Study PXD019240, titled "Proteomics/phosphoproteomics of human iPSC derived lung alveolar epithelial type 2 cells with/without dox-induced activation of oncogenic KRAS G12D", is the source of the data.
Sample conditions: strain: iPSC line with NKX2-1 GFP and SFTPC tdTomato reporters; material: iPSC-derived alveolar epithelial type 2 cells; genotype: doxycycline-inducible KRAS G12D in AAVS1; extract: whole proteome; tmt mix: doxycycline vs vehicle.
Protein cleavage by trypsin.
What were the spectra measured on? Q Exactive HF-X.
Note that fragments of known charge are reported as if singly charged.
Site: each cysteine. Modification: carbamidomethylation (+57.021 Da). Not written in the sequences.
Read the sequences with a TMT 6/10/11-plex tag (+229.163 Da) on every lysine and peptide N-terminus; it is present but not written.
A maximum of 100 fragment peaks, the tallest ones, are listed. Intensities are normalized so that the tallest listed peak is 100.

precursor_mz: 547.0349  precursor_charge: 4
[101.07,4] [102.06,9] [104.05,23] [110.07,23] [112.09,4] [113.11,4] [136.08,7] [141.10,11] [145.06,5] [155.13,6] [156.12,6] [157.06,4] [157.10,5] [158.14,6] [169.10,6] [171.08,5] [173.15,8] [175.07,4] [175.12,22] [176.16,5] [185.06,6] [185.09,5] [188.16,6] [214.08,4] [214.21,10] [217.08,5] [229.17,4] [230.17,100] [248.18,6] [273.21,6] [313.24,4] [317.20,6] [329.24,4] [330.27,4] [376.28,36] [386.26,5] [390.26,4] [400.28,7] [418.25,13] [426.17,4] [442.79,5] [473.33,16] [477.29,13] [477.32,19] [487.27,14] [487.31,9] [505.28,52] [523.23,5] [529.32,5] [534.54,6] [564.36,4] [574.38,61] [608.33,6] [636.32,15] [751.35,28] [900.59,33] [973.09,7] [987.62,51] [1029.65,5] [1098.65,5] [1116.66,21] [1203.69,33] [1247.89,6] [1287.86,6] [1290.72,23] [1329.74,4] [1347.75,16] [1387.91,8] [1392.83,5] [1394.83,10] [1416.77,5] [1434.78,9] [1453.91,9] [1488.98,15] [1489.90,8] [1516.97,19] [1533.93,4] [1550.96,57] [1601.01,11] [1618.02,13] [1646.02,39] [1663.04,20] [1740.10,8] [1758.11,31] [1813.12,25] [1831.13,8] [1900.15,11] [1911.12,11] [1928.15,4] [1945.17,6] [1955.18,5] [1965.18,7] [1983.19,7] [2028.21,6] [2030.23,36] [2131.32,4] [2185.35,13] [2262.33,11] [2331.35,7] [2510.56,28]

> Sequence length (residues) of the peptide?
It contains 17 residues.

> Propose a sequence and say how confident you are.
STSMDSGSSESPASLKR
Posterior probability: 99%

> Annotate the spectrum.
  230.17 intact tag
  505.28 b(3)
  987.62 y(7)
  1203.69 y(9)
  900.59 y(6)
  751.35 b(5)
  1290.72 y(10)
  104.05 imm(M)
  175.12 y(1)
  1116.66 y(8)
  1347.75 y(11)
  636.32 b(4)
  487.27 b(3)-H2O
  418.25 b(2)
  477.29 a(3)
  102.06 imm(E)
  1434.78 y(12)
  317.20 b(1)
  608.33 a(4)
  1098.65 y(8)-H2O
  1416.77 y(12)-H2O
  1329.74 y(11)-H2O
  112.09 imm(R-NH3)
  390.26 a(2)

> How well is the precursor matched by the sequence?
Since the calculated m/z is 547.0347, the error works out to +0.3 ppm.

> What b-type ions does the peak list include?
b1, b2, b3, b4 and b5.

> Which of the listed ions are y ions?
y1, y6, y7, y8, y9, y10, y11 and y12.

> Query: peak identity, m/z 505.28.
The signal at m/z 505.28 corresponds to b(3), namely the first 3 residues (STS), charge 1+.